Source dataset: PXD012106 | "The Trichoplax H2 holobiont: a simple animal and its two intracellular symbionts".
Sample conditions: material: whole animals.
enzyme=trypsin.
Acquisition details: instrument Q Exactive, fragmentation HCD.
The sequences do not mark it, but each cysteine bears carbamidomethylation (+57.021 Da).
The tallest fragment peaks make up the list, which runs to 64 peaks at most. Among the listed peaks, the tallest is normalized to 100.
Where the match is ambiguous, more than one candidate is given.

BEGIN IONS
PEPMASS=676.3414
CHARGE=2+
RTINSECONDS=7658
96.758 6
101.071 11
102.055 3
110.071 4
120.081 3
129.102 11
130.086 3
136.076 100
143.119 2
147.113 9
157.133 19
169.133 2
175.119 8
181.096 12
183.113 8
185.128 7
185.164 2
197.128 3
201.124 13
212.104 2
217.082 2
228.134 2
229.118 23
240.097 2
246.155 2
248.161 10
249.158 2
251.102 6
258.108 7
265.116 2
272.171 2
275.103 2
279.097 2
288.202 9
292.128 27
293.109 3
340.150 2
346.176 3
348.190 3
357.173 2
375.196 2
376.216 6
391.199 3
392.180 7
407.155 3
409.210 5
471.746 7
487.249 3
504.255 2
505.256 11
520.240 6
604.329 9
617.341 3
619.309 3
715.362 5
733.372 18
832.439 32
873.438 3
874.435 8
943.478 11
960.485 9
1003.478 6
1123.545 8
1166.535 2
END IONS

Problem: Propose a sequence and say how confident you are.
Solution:
1) LDYQVEVEQTK - 99%

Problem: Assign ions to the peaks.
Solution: 101.071 immonium Q, 102.055 immonium E, 129.102 y1-18, 130.086 y1-17, 136.076 immonium Y, 147.113 y1, 201.124 a2, 228.134 int(QV), 229.118 b2, 240.097 int(EQ-18), 248.161 y2, 251.102 int(DY-28), 258.108 int(EQ), 279.097 int(DY), 292.128 int(YQ), 357.173 int(QVE), 376.216 y3, 391.199 int(YQV), 392.180 b3, 407.155 int(DYQ), 471.746 y8-18(2+), 487.249 y4-18, 505.256 y4, 520.240 b4, 604.329 y5, 619.309 b5, 715.362 y6-18, 733.372 y6, 832.439 y7, 943.478 y8-17, 960.485 y8, 1123.545 y9